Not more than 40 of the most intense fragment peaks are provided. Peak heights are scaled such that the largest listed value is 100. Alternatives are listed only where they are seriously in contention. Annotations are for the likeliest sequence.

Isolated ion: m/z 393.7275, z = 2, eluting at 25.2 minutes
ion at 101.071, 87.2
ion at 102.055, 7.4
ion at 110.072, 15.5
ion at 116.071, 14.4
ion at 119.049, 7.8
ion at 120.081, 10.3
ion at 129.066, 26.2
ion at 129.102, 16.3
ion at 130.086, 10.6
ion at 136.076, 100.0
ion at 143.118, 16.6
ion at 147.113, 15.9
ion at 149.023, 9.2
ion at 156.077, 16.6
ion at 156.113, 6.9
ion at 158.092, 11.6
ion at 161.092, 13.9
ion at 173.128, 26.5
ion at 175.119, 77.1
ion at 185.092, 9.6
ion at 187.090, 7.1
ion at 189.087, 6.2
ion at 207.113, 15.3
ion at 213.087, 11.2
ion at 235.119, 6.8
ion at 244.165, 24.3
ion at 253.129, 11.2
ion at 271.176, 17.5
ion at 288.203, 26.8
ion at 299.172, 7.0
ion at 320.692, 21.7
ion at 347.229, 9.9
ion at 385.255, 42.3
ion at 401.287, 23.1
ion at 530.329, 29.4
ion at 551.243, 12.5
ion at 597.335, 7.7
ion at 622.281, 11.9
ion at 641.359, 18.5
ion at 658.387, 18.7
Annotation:
ion	m/z
y1+	175.119
y2+	288.203
y3+	401.287
y4+	530.329
y5+	658.387
b2+	129.066
y1-NH3+	158.092
y2-NH3+	271.176
y5-NH3+	641.359
y5-H2O++	320.692
a2+	101.071
imm. E	102.055
Peptide call: GAQEIIR - almost certain, 98%
Monoisotopic mass: 785.4396 Da | Error: +1.1 ppm | Explained intensity: 44% | Bond coverage: 5 of 6 | Protein: Large ribosomal subunit protein bL19 (rplS, Q31K48) | Protein's organism: Synechococcus elongatus | Measured neutral mass: 785.440 Da | Order taken from the database: G1-A2

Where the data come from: organism=Synechococcus elongatus PCC 7942 = FACHB-805. Sample conditions: strain: PCC 7942; material: isolated thylakoid membranes; genotype: wild type; medium: BG11; treatment: growth light (40 µmol photons m-2 s-1); time: 14 days. The proteins were cleaved with trypsin. Instrument = Q Exactive.